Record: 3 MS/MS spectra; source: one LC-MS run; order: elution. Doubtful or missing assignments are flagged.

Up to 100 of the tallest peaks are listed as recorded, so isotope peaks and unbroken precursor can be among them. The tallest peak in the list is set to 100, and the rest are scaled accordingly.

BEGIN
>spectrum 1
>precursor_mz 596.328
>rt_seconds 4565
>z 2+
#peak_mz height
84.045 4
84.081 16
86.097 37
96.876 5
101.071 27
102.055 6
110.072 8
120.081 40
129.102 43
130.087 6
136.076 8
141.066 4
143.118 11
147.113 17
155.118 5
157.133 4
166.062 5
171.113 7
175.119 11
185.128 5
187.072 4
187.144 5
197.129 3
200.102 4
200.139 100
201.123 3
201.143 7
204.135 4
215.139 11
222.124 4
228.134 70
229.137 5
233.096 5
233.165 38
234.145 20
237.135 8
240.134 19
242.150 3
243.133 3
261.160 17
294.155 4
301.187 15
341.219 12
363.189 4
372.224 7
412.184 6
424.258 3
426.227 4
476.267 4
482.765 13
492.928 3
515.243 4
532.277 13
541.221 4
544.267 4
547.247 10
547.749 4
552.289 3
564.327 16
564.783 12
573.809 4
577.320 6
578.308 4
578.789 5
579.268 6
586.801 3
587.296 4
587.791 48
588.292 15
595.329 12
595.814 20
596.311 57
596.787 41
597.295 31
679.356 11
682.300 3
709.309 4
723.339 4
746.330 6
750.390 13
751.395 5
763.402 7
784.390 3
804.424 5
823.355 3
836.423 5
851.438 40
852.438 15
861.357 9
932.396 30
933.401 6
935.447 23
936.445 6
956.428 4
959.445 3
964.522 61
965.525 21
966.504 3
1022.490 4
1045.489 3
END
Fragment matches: a2 at 200.139, b2 at 228.134, y9 at 964.522, y1-H2O at 129.102, y8 at 851.438, imm. F at 120.081, imm. L/I at 86.097, a1 at 101.071, y9 isotope at 965.525, y1 at 147.113, y5 at 564.327, imm. K-NH3 at 84.081, y8 isotope at 852.438, y9^2 at 482.765, y7 at 750.390, b3 at 341.219, internal IT at 215.139, y6 at 679.356, a2 isotope at 201.143, y1-NH3 at 130.087, b2 isotope at 229.137, y7 isotope at 751.395, internal IT-CO at 187.144, internal AD at 187.072, y8^2 at 426.227, internal IT-H2O at 197.129, b4-H2O at 424.258
Leading candidate: [Carbamidomethyl]-AVITADGGFRK [possible]

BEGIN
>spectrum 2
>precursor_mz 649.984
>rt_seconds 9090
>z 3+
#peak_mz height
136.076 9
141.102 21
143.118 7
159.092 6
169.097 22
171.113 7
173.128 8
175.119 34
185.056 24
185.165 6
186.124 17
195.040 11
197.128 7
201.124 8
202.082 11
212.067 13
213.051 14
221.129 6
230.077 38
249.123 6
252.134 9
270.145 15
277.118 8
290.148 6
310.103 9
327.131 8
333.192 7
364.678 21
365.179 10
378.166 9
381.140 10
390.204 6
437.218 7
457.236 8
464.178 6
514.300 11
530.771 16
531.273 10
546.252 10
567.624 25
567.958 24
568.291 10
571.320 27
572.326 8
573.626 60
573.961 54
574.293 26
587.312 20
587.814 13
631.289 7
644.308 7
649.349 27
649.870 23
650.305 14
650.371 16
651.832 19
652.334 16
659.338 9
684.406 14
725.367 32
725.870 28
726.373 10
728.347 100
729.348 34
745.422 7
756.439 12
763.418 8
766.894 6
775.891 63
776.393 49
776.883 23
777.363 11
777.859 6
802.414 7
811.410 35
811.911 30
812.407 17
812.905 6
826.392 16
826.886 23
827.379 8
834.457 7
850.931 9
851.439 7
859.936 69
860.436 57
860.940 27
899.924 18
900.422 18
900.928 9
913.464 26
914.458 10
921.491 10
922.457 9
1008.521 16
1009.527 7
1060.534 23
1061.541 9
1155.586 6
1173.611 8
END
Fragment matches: y6 at 728.347, y15^2 at 859.936, y13^2 at 775.891, y15^3 at 573.626, y15^2 isotope at 860.436, y15^3 isotope at 573.961, y13^2 isotope at 776.393, b2 at 230.077, y14^2 at 811.410, y6 isotope at 729.348, y1 at 175.119, y12^2 at 725.367, y14^2 isotope at 811.911, y12^2 isotope at 725.870, y15^2 2nd isotope at 860.940, y15^3 2nd isotope at 574.293, y8 at 913.464, y9 at 1060.534, internal PA at 169.097, internal PA-CO at 141.102, y6^2 at 364.678, y10^2 at 587.312, y11^2 at 651.832, y14^2 2nd isotope at 812.407, internal GK at 186.124, y9^2 at 530.771, y11^2 isotope at 652.334, internal PAT at 270.145, b2-NH3 at 213.051, y10^2 isotope at 587.814, b2-H2O at 212.067, a2 at 202.082, y12^2 2nd isotope at 726.373, internal PATFE at 546.252, y6^2 isotope at 365.179, y9^2 isotope at 531.273, b4-NH3 at 381.140, internal TFE at 378.166, y9 isotope at 1061.541, internal PATFEL at 659.338, y15-H2O^2 at 850.931, b3-NH3 at 310.103, internal PAT-H2O at 252.134, internal FE at 277.118, b3 at 327.131, y8^2 at 457.236, y10 at 1173.611, y5 at 631.289, p-NH3^3 at 644.308, y15-H2O^2 isotope at 851.439, y3 at 437.218, internal FGK at 333.192, internal FEL at 390.204, y2 at 290.148, y14^2 3rd isotope at 812.905, internal TF at 249.123, internal TF-CO at 221.129
Leading candidate: DNPATFELFGKPGHFDR [confident]
Modified residues: none
Explained intensity: 70%
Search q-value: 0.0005
Cleavage: one end was not made by the enzyme

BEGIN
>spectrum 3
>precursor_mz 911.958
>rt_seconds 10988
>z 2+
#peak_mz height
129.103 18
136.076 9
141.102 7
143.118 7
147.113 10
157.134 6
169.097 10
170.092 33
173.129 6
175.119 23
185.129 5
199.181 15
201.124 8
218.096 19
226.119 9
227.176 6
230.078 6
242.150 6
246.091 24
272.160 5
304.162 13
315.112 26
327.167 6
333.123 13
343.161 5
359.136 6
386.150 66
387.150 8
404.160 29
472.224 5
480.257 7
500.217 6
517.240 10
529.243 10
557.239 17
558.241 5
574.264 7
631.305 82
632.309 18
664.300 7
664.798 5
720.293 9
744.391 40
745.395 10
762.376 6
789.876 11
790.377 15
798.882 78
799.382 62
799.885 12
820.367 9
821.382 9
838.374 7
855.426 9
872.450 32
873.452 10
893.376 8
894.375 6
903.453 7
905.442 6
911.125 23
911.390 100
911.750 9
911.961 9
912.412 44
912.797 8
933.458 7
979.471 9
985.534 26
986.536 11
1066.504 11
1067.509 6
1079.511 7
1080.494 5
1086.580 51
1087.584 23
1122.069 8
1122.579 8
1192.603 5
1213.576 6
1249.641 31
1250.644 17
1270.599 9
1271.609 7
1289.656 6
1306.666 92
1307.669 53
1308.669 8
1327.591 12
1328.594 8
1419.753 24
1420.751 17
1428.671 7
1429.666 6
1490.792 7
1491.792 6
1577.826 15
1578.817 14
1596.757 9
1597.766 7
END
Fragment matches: y11 at 1306.666, y5 at 631.305, b4-H2O at 386.150, y11 isotope at 1307.669, y9 at 1086.580, y6 at 744.391, y7 at 872.450, y10 at 1249.641, b4 at 404.160, b3-H2O at 315.112, y8 at 985.534, b2 at 246.091, y12 at 1419.753, y1 at 175.119, y9 isotope at 1087.584, a2 at 218.096, y5 isotope at 632.309, y12 isotope at 1420.751, y10 isotope at 1250.644, y14 at 1577.826, y14 isotope at 1578.817, b3 at 333.123, y2 at 304.162, y8 isotope at 986.536, b5 at 517.240, y7 isotope at 873.452, y6 isotope at 745.395, imm. Y at 136.076, p^2 at 911.961, y7-NH3 at 855.426, b8-H2O at 820.367, b4-H2O isotope at 387.150, y11 2nd isotope at 1308.669, y13 at 1490.792, b9-H2O at 933.458, b10 at 1079.511, b6 at 574.264, b8 at 838.374, y13 isotope at 1491.792, internal LQ at 242.150, internal AL-CO at 157.134, b12 at 1289.656, b11 at 1192.603, internal AL at 185.129, internal SAL at 272.160
Leading candidate: GM[Carbamidomethyl]SALGYTLQLPTEER [possible]; or [Carbamidomethyl]-GMSALGYTLQLPTEER [unlikely]

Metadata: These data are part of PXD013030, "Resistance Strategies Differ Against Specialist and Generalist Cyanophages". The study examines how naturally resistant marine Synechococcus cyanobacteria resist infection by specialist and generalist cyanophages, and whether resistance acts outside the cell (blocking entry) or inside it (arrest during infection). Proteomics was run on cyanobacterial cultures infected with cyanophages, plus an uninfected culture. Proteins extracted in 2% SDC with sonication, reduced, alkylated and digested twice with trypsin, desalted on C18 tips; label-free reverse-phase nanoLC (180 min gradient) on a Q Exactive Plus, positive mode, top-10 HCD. Recorded for this sample: organism: Synechococcus; treatment: cyanophage infection. The digest was prepared with trypsin. Peptide fragmentation: HCD.